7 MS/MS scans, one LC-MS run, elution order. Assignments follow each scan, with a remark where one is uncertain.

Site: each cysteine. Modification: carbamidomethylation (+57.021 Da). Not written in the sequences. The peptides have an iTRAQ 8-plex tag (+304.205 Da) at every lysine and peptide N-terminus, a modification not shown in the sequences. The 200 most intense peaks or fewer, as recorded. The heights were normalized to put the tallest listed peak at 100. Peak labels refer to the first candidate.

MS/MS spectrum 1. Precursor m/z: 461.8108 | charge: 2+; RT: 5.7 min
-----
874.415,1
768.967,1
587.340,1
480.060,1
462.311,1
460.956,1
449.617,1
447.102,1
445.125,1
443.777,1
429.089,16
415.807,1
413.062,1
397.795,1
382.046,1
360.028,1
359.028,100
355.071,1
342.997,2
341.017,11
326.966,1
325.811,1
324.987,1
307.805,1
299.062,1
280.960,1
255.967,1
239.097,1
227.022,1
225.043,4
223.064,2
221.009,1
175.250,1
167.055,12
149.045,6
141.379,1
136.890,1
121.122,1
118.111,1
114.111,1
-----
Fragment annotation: no assignments
Suggested sequence: unassigned
Precursor neutral mass: 921.607 Da

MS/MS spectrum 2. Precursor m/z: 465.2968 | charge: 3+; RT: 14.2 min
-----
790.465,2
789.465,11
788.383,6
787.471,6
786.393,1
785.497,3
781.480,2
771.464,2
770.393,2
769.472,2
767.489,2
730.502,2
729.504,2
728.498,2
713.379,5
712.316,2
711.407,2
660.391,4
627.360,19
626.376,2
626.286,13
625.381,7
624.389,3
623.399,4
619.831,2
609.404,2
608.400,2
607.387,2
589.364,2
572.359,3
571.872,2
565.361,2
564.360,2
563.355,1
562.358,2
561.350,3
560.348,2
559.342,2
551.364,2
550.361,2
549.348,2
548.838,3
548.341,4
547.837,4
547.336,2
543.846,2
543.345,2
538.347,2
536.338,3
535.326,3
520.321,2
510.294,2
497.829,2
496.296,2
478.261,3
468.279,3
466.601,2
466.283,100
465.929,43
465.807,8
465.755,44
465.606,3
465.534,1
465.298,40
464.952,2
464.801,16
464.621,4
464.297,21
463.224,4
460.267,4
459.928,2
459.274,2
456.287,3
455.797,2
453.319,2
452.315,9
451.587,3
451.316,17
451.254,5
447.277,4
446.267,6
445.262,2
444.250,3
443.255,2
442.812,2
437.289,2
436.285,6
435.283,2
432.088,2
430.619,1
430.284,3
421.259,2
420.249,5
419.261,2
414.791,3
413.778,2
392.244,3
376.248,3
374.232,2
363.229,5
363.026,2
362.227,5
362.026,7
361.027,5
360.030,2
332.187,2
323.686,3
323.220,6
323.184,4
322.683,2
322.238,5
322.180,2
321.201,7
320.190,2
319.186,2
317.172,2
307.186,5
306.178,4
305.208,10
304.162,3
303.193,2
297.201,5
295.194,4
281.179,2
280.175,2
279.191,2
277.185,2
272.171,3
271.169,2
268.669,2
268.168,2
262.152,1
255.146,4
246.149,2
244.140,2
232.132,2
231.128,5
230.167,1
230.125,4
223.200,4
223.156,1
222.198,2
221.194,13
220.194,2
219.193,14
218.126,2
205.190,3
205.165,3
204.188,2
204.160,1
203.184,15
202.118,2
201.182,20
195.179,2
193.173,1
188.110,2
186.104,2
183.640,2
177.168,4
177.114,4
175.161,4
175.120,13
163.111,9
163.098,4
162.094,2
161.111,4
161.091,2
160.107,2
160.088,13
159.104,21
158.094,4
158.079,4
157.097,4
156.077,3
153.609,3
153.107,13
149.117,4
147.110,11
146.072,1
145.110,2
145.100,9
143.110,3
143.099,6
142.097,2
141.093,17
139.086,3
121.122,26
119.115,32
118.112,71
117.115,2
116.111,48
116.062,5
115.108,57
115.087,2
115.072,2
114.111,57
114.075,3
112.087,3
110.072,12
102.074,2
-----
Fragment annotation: no assignments
Suggested sequence: unknown
Precursor neutral mass: 1392.869 Da

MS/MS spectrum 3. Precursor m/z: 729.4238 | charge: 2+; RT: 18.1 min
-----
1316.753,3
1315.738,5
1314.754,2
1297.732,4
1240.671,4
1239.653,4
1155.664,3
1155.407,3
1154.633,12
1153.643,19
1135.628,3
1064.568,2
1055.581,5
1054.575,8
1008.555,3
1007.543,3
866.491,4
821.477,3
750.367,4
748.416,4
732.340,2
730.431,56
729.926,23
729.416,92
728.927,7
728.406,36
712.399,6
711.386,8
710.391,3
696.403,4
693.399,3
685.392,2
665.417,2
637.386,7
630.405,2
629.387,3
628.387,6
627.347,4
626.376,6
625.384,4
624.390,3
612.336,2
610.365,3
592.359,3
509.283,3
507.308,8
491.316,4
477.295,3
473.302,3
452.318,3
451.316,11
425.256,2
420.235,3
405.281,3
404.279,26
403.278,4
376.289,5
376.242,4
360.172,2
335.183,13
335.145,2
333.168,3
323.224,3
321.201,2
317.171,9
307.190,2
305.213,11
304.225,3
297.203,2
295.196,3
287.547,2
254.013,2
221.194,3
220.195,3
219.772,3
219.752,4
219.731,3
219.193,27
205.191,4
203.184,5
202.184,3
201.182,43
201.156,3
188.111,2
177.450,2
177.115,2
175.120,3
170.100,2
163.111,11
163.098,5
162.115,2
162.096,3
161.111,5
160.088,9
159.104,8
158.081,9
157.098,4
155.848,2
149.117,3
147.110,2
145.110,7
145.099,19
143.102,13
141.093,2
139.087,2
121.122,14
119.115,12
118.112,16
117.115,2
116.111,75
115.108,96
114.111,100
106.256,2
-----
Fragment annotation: y1 +K at 451.316, y3 +GE at 637.386, y5 +TQ at 866.491, y7 +ST at 1054.575, b1 +V at 404.279, b2 +S at 491.316, b3 +T at 592.359, b4 +T at 693.399, b5 +Q at 821.477, b7 +GE at 1007.543, y4-NH3 at 748.416, b2-H2O at 473.302, a1 at 376.289, a4 at 665.417, intact tag at 305.213, reporter at 114.111, reporter at 115.108, reporter at 116.111, reporter at 117.115, reporter at 118.112, reporter at 119.115, reporter at 121.122, b1 M+1 at 405.281, y1 M+1 at 452.318, b7 M+1 at 1008.555, y7 M+1 at 1055.581
Suggested sequence: VSTTQGEK (low)
Precursor neutral mass: 1456.833 Da

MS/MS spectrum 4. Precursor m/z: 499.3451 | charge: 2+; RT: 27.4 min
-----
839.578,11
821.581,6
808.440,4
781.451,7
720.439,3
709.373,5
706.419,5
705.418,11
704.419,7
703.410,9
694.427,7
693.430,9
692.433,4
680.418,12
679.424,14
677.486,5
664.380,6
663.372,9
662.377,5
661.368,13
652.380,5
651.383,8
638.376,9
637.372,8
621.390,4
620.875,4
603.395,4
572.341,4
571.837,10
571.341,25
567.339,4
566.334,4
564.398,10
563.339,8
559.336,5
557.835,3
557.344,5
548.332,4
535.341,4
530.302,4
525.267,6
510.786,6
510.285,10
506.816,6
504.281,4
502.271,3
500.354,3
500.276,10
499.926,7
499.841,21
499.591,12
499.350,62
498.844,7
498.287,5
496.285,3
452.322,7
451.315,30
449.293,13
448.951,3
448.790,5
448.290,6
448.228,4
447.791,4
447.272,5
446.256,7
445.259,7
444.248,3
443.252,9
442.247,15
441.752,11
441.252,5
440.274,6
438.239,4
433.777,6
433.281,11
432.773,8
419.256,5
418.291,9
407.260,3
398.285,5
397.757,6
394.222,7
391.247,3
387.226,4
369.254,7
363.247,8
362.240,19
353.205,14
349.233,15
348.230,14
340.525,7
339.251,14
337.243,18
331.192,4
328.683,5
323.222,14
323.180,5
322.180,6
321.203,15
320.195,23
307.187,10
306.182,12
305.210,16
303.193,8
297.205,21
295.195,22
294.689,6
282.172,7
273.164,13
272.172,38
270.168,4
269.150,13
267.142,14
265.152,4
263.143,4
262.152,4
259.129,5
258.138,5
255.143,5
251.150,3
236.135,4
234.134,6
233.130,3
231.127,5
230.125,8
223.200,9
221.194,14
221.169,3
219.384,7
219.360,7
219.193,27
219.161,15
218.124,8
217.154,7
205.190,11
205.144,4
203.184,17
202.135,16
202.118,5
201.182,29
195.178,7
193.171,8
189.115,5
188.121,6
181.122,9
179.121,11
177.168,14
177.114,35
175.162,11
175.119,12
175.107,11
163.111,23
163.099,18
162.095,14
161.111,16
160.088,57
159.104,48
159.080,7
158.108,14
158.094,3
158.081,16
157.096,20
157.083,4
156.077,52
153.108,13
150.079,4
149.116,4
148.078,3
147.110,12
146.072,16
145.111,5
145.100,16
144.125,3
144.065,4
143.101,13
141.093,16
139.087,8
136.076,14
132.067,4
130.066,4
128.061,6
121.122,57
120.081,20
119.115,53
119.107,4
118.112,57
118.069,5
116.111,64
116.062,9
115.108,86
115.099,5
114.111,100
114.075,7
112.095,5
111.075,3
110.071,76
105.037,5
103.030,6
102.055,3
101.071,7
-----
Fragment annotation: no assignments
Suggested sequence: unknown
Precursor neutral mass: 996.676 Da

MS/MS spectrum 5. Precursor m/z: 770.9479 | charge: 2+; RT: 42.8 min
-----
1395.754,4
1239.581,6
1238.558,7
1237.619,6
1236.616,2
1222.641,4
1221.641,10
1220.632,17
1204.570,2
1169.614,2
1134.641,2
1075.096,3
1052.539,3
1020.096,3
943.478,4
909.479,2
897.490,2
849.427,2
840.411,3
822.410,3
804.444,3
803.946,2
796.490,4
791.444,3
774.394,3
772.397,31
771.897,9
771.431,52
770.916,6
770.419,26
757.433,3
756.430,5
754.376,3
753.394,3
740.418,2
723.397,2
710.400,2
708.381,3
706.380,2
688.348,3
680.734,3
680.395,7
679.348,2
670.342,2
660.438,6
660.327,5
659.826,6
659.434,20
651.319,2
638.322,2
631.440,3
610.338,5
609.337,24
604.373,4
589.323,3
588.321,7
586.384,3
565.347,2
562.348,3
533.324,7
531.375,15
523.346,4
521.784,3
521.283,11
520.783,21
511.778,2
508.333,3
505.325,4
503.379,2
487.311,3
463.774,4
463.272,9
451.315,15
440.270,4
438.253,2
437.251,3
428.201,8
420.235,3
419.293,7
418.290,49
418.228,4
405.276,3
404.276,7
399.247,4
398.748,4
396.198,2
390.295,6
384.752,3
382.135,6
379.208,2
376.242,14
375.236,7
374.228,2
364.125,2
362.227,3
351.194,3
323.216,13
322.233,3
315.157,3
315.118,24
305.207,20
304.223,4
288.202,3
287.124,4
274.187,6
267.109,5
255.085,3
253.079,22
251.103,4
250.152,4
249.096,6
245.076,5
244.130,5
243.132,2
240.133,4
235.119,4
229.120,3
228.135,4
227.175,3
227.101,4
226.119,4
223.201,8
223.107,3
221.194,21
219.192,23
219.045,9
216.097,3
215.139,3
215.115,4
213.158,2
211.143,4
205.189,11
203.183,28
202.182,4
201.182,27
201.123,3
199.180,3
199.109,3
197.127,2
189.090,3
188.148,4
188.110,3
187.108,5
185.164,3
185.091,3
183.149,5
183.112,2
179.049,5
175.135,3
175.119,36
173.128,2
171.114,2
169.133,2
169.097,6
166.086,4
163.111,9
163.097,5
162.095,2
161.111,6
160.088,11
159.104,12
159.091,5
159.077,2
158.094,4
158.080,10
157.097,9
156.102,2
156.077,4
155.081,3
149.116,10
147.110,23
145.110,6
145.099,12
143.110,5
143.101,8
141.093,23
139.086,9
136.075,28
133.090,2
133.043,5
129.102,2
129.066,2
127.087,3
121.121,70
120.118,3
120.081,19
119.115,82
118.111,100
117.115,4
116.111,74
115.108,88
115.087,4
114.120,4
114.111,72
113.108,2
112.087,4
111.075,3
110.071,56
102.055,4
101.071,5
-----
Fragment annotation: no assignments
Suggested sequence: unidentified
Precursor neutral mass: 1539.881 Da

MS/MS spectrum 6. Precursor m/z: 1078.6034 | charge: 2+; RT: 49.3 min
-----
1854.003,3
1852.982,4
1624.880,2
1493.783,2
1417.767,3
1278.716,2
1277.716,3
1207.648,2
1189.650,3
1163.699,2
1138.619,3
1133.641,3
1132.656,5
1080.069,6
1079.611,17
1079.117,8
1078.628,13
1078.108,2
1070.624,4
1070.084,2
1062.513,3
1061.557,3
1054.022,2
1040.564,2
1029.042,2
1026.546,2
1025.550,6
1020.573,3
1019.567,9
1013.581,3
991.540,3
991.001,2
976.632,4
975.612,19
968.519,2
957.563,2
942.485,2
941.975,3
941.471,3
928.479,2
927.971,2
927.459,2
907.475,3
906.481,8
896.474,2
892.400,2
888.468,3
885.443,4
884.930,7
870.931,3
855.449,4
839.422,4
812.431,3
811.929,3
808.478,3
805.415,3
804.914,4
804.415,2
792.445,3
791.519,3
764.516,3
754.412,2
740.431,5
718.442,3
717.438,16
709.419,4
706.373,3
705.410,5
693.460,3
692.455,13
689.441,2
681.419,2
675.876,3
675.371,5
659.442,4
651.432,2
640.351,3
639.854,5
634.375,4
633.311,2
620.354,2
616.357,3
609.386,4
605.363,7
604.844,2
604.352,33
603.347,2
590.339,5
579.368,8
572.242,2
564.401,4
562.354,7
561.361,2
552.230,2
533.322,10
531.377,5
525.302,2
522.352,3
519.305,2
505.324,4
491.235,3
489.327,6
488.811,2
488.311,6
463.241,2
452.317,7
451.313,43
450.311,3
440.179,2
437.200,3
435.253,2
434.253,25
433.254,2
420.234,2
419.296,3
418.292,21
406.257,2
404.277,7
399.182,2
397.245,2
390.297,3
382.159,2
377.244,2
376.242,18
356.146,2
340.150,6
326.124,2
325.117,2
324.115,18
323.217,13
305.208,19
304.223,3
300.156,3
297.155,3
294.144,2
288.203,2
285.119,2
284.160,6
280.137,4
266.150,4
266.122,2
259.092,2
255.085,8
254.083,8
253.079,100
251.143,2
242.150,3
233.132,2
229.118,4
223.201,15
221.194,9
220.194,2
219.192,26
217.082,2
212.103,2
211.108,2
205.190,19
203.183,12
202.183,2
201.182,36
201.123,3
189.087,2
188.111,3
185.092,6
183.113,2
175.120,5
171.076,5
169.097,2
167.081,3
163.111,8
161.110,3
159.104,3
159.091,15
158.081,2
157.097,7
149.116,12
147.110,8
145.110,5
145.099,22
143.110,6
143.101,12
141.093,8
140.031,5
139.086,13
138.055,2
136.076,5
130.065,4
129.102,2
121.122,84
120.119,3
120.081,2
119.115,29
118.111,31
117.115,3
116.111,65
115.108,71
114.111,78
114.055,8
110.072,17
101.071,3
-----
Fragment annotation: no assignments
Suggested sequence: no confident match
Precursor neutral mass: 2155.192 Da

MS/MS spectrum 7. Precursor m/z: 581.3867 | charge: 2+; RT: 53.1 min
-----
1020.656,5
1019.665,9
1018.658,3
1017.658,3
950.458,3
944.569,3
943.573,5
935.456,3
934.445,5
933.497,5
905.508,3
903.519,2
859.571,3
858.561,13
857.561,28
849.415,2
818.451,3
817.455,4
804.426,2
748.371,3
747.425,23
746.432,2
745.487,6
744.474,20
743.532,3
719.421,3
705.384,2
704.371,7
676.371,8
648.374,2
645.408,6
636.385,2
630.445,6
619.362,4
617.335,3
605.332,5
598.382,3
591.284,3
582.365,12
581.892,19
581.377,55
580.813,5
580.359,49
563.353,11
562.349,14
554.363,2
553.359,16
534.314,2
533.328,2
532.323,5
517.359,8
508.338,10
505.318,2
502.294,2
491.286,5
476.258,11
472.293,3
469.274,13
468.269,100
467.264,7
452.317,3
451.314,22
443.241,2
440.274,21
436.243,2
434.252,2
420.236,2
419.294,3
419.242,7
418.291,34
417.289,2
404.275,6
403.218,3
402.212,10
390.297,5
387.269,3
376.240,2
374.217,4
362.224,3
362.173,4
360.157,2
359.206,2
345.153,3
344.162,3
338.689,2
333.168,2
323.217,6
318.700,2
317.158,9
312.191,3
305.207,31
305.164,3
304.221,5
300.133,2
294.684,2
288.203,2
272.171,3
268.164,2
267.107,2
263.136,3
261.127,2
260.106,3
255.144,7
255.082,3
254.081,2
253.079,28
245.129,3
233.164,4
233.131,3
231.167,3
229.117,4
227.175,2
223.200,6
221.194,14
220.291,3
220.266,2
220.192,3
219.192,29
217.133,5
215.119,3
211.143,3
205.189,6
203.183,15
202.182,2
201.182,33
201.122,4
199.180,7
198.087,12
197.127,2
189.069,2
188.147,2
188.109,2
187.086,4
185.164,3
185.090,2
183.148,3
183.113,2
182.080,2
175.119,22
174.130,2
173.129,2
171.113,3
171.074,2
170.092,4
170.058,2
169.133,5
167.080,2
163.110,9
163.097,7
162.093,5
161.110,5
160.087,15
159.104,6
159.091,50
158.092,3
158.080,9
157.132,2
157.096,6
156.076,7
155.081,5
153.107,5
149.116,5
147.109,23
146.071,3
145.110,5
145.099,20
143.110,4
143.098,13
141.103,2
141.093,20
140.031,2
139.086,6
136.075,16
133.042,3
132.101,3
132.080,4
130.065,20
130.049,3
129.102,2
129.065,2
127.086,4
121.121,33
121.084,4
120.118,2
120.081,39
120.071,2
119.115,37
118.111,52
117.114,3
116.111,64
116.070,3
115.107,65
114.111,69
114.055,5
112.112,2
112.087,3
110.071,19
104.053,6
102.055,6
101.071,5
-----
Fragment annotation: y1 +R at 175.119, y3 +PF at 419.242, y4 +L at 532.323, y5 +I at 645.408, y6 +V at 744.474, b1 +I at 418.291, b2 +V at 517.359, b3 +I at 630.445, b4 +L at 743.532, y1-NH3 at 158.092, y2-NH3 at 305.164, y3-NH3 at 402.212, a1 at 390.297, R-NH3 immonium at 112.087, reporter at 114.111, reporter at 115.107, reporter at 116.111, reporter at 117.114, reporter at 118.111, reporter at 119.115, reporter at 120.118, reporter at 121.121, y3-NH3 M+1 at 403.218, b1 M+1 at 419.294, y4 M+1 at 533.328
Suggested sequence: IVILPFR (low)
Precursor neutral mass: 1160.759 Da

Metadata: The sample was taken from Penaeus vannamei. Conditions of this sample: material: hepatopancreas; treatment: white spot syndrome virus infection; time: 12 h post infection. Proteins were subjected to digestion with trypsin. The measurements were made on Q Exactive HF.